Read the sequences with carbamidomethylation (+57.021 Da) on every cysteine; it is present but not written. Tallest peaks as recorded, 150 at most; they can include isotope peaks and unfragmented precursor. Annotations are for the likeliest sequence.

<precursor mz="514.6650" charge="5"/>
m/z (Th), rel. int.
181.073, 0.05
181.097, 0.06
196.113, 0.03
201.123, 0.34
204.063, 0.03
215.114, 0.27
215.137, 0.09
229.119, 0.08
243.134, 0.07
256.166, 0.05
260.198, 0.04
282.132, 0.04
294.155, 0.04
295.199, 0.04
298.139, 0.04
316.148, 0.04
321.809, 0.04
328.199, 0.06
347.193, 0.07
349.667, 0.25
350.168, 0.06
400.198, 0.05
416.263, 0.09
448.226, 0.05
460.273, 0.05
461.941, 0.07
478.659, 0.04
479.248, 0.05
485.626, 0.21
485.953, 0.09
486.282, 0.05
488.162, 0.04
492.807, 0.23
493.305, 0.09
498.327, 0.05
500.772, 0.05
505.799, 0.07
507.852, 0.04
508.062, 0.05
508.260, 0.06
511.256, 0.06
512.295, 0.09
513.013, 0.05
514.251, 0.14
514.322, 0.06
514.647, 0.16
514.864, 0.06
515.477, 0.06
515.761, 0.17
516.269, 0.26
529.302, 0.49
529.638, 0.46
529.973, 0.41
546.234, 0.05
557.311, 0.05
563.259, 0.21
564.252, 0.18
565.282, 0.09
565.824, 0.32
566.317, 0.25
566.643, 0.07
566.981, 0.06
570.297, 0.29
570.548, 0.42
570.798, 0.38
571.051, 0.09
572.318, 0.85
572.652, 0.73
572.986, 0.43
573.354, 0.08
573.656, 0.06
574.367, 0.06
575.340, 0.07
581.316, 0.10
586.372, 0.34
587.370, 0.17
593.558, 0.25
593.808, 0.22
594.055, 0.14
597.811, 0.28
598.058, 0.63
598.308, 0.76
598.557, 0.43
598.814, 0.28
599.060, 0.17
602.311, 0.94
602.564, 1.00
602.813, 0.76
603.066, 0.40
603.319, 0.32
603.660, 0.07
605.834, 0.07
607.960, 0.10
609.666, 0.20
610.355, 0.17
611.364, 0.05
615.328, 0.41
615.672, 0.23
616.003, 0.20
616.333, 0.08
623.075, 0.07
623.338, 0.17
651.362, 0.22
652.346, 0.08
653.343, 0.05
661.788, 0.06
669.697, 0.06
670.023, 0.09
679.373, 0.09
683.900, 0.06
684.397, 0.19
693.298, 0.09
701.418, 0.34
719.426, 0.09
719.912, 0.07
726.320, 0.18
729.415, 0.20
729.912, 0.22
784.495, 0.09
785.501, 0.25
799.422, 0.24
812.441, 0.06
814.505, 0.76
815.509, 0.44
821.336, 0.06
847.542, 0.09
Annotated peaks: 416.263 (y3) | 586.372 (y5) | 461.941 (y12(3+)) | 485.626 (y13(3+)) | 529.302 (y14(3+)) | 572.318 (y15(3+)) | 615.328 (y16(3+)) | 669.697 (y17(3+)) | 448.226 (b3) | 563.259 (b4) | 282.132 (b4(2+)) | 726.320 (b5) | 505.799 (y9-17(2+)) | 683.900 (y12-17(2+)) | 719.426 (y13-17(2+)) | 546.234 (b4-17) | 511.256 (p-17(5+)) | 529.638 (y14(3+)+i) | 529.973 (y14(3+)+2i) | 572.652 (y15(3+)+i) | 572.986 (y15(3+)+2i) | 587.370 (y5+i)
Candidates:
1) YQRDYEEMASRLGRLDAVLQR, 0.90
PTMs: none | Molecular formula: C109H177N35O35S | Theoretical neutral mass: 2568.2867 Da | Precursor error: +0.7 ppm | Share of listed intensity explained: 24% | Protein: Protein PML (PML, P29590) | Residues: 305-325 | Protein's organism: Homo sapiens | Neutral mass: 2568.289 Da | Residues whose order the peaks leave open: Y1-R3, S10-D16, A17-V18, L19-R21

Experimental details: The sample under study is from Homo sapiens. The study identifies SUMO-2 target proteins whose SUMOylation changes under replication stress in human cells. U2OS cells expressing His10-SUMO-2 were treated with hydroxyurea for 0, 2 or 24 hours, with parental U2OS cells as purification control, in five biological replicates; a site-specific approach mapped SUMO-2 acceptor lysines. Experimental condition: strain: U2OS; treatment: untreated; time: 0 h; extract: His10-SUMO-2 conjugate purification (denaturing). Digest: trypsin. Fragmentation | HCD.